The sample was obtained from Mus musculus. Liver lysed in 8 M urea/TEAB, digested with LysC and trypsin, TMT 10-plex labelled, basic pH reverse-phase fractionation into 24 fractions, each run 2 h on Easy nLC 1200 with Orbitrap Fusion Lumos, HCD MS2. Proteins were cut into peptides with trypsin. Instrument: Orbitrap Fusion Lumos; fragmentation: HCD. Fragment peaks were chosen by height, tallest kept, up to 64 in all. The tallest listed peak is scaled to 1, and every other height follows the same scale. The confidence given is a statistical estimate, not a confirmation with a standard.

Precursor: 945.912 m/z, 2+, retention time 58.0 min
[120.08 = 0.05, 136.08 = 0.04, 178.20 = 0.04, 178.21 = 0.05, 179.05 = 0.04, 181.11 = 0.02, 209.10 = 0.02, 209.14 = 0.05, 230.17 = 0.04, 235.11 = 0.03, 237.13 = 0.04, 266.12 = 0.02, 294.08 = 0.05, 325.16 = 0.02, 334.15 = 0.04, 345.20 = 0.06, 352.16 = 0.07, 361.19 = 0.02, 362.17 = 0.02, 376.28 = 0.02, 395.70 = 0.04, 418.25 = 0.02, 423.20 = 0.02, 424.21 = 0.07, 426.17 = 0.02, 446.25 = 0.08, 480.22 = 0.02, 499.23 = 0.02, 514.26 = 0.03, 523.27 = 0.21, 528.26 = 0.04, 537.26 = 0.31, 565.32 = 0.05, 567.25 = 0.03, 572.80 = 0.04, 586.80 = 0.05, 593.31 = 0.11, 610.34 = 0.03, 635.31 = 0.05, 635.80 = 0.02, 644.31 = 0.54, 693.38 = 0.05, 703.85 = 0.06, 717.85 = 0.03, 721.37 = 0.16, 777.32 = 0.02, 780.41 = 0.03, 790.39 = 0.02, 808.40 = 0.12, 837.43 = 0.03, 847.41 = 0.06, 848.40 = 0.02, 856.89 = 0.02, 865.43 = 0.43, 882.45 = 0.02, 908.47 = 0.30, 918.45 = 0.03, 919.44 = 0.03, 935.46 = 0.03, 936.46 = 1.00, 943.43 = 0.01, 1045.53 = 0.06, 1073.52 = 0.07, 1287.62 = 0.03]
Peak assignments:
ion	m/z
y1	179.05
y2	294.08
b1	345.20
b2	446.25
b3	593.31
b4	721.37
b5	808.40
b6	865.43
b7	936.46
b8	1073.52
b8²⁺	537.26
b9²⁺	586.80
b10	1287.62
b10²⁺	644.31
b11²⁺	717.85
b13²⁺	856.89
b5-H2O	790.39
b6-H2O	847.41
b6-NH3	848.40
b7-H2O	918.45
b7-NH3	919.44
b8-H2O²⁺	528.26
b10-H2O²⁺	635.31
b10-NH3²⁺	635.80
a2	418.25
a3	565.32
a4	693.38
a5	780.41
a6	837.43
a7	908.47
a8	1045.53
internal-AH-CO	181.11
internal-AH	209.10
internal-HV-CO	209.14
internal-HV	237.13
internal-GAH	266.12
internal-HVD	352.16
internal-VDF	362.17
internal-AHVD	423.20
internal-DFY	426.17
internal-HVDF	499.23
immonium F	120.08
immonium Y	136.08
whole tag	230.17
Peptide: (tmt)-DTFQSGAHVDFYDC(cam)
Estimated probability: 99%
Not ruled out: n/a
Modified residues: a TMT 6/10/11-plex tag on the N-terminus and carbamidomethylation on C14 | Formula: C80[13C]4H116N19[15N]O28S | Calculated mass: 1889.8093 Da | Share of listed intensity explained: 84% | Bond coverage: 13 of 13 | Protein's organism: Mus musculus | Order not fixed by the main ion series: none